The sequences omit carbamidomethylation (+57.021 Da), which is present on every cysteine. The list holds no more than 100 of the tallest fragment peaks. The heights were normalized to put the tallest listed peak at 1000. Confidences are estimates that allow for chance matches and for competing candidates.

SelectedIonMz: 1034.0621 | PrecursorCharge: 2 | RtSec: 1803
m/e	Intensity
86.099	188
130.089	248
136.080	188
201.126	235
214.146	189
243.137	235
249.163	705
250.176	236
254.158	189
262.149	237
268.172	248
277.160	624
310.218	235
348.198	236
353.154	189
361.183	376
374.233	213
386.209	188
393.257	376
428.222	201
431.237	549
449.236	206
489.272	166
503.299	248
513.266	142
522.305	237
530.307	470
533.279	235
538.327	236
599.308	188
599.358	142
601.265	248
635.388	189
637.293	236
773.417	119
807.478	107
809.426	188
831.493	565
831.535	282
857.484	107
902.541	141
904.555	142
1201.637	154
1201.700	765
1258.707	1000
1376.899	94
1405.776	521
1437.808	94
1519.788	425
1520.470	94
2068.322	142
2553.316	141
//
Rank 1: YLATVNFGPTTAPVLEVFK (99%)
Monoisotopic mass: 2066.1088 Da; Precursor error: +0.4 ppm; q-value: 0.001; Residues the ladder does not order: Y1-L2, P9-T11, P13-V14, V17-K19
Labelled peaks: y3 393.257; y4 522.305; y5 635.388; y7 831.493; y8 902.541; y11 1201.700; y12 1258.707; y13 1405.776; y14 1519.788; b2 277.160; b3 348.198; b4 449.236; b7 809.426; y1-NH3 130.089; b4-H2O 431.237; b5-H2O 530.307; a2 249.163; int TV 201.126; int LE 243.137; int ATVN 386.209; int LEVF 489.272; int PVLEV 538.327; imm L/I 86.099

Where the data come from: Source organism: Schistosoma haematobium. Experimental condition: run type: fraction series; strain: Egyptian strain; extract: OFFGEL fraction, trypsin digest; fraction: 9. The enzyme used for digestion was trypsin. Measurements were performed with TripleTOF 5600 as the instrument.